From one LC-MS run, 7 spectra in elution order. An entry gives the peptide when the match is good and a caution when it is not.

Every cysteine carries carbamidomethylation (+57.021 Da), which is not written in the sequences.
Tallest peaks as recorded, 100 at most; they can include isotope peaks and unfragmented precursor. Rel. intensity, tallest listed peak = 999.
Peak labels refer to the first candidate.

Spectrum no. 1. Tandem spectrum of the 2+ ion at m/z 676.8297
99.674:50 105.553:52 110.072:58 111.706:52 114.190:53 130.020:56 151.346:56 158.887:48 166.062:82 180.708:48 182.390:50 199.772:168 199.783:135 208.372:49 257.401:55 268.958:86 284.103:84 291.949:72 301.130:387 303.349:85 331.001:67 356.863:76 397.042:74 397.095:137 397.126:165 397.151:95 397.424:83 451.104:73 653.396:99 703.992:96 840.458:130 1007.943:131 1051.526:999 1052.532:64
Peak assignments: nothing assigned
Top hit: unassigned

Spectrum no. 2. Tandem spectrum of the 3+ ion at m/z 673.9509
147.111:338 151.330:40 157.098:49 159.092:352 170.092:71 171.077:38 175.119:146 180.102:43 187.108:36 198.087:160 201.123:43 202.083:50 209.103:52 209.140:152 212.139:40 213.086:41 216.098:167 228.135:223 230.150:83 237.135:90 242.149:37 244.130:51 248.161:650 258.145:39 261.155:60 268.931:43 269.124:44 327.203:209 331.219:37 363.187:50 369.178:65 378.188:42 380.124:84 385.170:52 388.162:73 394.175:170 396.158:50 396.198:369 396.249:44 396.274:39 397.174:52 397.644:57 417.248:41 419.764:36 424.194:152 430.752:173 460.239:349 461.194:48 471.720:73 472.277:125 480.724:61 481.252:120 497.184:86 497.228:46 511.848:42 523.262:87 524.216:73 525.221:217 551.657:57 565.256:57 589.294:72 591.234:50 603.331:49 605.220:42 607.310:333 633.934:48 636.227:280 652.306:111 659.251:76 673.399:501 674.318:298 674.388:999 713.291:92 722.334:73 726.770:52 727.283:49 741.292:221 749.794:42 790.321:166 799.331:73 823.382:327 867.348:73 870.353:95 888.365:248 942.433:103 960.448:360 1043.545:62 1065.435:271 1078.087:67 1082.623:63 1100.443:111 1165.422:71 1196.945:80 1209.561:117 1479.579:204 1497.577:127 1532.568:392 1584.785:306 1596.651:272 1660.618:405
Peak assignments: 147.11 y1 +K | 261.16 y2 +N | 417.25 y4 +GV | 1065.44 y9 | 1497.58 y13 | 1596.65 y14 +V | 867.35 y15^2 +H | 216.10 b3 +GGT | 424.19 b5 +AH | 523.26 b6 +V | 636.23 b12^2 | 1532.57 b14 +FN | 1660.62 b16 +AG | 244.13 y2-NH3 | 524.22 y9-H2O^2 | 1479.58 y13-H2O | 790.32 y14-NH3^2 | 198.09 b3-H2O | 269.12 b4-H2O | 396.20 a5 | 228.14 internal AGV
Top hit: GGTAHVSTEDYDFNAGVNK with a calcium ion in place of two protons (+37.947 Da) (unlocalised), 0.90

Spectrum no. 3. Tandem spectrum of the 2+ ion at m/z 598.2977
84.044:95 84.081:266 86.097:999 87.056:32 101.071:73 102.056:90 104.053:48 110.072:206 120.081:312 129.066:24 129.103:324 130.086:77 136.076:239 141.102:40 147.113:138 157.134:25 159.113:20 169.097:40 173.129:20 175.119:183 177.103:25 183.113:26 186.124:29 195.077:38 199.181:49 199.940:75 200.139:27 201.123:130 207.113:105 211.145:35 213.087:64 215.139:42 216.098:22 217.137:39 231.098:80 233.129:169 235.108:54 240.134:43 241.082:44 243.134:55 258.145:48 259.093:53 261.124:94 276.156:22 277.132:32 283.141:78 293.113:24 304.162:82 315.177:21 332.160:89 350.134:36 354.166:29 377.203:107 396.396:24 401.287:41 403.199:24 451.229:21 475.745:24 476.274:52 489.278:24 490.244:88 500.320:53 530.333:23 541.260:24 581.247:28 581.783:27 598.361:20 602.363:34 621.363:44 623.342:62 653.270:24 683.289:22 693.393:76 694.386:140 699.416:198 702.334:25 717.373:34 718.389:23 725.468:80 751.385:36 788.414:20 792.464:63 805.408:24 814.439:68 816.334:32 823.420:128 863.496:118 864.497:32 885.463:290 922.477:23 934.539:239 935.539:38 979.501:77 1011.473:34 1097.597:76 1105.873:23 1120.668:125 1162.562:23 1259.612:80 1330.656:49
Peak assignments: 147.11 y1 +K | 276.16 y2 +E | 377.20 y3 +T | 476.27 y4 +V | 623.34 y5 +F | 823.42 y7 +EA | 259.09 b2 +EE | 129.10 y1-H2O | 130.09 y1-NH3 | 258.15 y2-H2O | 805.41 y7-H2O | 241.08 b2-H2O | 354.17 b3-H2O | 102.06 a1 | 231.10 a2 | 84.04 immonium E-H2O | 84.08 immonium K-NH3 | 86.10 immonium L/I | 120.08 immonium F
Top hit: EELEAFVTEK picked at isotope +1, 0.99

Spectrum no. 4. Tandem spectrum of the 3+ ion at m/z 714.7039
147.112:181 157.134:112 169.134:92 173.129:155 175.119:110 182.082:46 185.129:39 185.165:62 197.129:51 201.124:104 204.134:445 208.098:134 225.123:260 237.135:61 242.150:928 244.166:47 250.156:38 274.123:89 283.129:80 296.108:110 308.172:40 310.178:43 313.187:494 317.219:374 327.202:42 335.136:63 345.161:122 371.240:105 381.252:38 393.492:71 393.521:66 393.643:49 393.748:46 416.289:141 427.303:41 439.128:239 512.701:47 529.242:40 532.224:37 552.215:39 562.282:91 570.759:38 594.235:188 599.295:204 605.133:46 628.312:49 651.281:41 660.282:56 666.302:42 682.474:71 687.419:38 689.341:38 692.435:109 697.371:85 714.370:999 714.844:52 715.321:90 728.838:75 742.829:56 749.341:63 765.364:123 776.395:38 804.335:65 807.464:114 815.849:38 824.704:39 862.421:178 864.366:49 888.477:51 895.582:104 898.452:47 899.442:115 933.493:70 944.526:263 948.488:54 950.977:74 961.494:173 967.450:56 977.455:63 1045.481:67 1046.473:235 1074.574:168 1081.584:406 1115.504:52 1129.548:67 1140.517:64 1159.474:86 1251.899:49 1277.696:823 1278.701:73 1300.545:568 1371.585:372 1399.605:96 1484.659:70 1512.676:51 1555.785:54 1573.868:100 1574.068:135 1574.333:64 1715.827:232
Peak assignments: 147.11 y1 +K | 204.13 y2 +G | 317.22 y3 +L | 416.29 y4 +V | 692.44 y6 +YL | 807.46 y7 +D | 944.53 y8 +H | 1081.58 y9 +H | 1277.70 y11 +PV | 1555.79 y13 +YD | 1715.83 y14 +C | 242.15 b2 +LQ | 313.19 b3 +A | 599.30 b10^2 | 225.12 b2-NH3 | 714.37 precursor^3 | 157.13 internal AI-CO | 169.13 internal PV-CO | 185.13 internal AI | 197.13 internal PV | 237.14 internal VH | 274.12 internal IC | 345.16 internal AIC | 439.13 internal CYD | 529.24 internal HDYL | 552.22 internal ICYD | 749.34 internal PVHHDY | 1278.70 y11 iso1
Top hit: LQAICYDPVHHDYLVLGK picked at isotope +1, 0.99

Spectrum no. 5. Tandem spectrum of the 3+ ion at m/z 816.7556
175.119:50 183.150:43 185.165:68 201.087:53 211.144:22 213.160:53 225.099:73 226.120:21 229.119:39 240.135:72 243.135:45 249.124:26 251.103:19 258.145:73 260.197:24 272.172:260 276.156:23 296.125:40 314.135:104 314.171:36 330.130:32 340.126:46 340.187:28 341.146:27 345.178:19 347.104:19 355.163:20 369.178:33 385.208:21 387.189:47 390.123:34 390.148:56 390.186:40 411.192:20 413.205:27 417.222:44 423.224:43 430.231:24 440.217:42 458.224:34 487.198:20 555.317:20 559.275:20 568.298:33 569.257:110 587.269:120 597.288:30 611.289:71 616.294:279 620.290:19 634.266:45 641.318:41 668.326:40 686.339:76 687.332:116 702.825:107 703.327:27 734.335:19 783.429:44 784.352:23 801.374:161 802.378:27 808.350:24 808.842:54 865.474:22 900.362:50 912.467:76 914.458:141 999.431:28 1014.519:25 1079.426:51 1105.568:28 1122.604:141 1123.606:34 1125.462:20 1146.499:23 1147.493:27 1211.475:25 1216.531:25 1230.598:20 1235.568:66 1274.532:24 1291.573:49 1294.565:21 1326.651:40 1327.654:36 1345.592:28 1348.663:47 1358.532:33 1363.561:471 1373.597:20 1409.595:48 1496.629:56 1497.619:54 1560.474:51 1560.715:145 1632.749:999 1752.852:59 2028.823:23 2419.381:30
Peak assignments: 276.16 y2 +EK | 616.29 y5 +PQD | 687.33 y6 +A | 801.37 y7 +N | 914.46 y8 +L | 1326.65 y12 | 345.18 b3 +SKE | 555.32 b5 +PI | 783.43 b7 +EV | 912.47 b8 +E | 1122.60 b10 +PL | 258.15 y2-H2O | 784.35 y7-NH3 | 802.38 y7 iso1 | 1123.61 b10 iso1 | 1327.65 y12 iso1
Top hit: SKEPIEVEPLPTDVLNAPQDEK, 0.90

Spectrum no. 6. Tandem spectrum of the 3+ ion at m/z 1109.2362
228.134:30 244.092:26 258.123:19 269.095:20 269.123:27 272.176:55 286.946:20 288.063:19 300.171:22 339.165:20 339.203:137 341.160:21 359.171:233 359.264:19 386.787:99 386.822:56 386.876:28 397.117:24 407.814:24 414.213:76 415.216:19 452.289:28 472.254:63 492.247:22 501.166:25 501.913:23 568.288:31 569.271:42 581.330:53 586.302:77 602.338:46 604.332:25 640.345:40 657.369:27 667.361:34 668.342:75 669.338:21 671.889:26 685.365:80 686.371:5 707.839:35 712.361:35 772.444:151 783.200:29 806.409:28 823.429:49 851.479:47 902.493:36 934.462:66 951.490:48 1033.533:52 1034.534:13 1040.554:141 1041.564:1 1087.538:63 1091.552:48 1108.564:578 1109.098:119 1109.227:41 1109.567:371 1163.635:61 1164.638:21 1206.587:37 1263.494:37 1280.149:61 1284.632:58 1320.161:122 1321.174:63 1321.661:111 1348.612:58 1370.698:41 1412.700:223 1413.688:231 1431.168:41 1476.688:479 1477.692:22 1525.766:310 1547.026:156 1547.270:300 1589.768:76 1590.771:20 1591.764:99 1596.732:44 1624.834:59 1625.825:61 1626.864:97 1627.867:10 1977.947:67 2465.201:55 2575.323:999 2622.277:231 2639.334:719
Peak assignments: 602.34 y5 | 772.44 y7 +GI | 1087.54 y10 +GEE | 1348.61 y12 +NM(+15.99) | 1476.69 y14 +GA | 1589.77 y15 +I | 2639.33 y24 | 1320.16 y24^2 | 359.17 b3 +TAW | 472.25 b4 +L | 586.30 b5 +N | 685.37 b6 +V | 1284.63 y12-CH4SO | 1525.77 y15-CH4SO | 1624.83 y16-CH4SO | 1206.59 y22-NH3^2 | 2575.32 y24-CH4SO | 2622.28 y24-NH3 | 341.16 b3-H2O | 568.29 b5-H2O | 569.27 b5-NH3 | 667.36 b6-H2O | 668.34 b6-NH3 | 657.37 a6 | 1108.56 precursor^3 | 339.20 internal PLQ | 414.21 internal WLN | 452.29 internal PLQL | 581.33 internal PLQLE | 415.22 internal WLN iso1 | 686.37 b6 iso1 | 1477.69 y14 iso1 | 1590.77 y15 iso1 | 1591.76 y15 iso2 | 1625.83 y16-CH4SO iso1
Top hit: TAWLNVPLQLENQQVIGANM(+15.99)GEEGINQGKR picked at isotope +2, 0.90

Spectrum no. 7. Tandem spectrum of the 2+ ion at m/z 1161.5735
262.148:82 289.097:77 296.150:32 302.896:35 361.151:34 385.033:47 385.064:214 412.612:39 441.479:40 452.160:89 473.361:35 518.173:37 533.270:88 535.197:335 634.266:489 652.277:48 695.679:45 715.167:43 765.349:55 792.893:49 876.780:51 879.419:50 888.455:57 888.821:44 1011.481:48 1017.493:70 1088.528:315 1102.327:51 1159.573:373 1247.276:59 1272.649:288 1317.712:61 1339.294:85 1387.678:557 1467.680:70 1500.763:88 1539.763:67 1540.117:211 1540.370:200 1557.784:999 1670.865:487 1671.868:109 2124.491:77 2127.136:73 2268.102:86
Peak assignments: 262.15 y2 +SR | 533.27 y5 +AAE | 888.46 y8 +NLQ | 1017.49 y9 +E | 1088.53 y10 +A | 1159.57 y11 +A | 1272.65 y12 +I | 1387.68 y13 +D | 1500.76 y14 +L | 1557.78 y15 +G | 1670.87 y16 +I | 289.10 b2 +(+43.01)-MN | 452.16 b3 +Y | 652.28 b5 +TV | 765.35 b6 +I | 1539.76 y15-H2O | 535.20 b4-H2O | 634.27 b5-H2O | 1671.87 y16 iso1
Top hit: (+43.01)-MNYTVIGLDIAAENLQAAESR, 0.80; else anything else, 0.20

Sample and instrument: Recorded for this sample: organism: Treponema phagedenis; material: cell pellet. The protease used was trypsin. MS used: Q Exactive.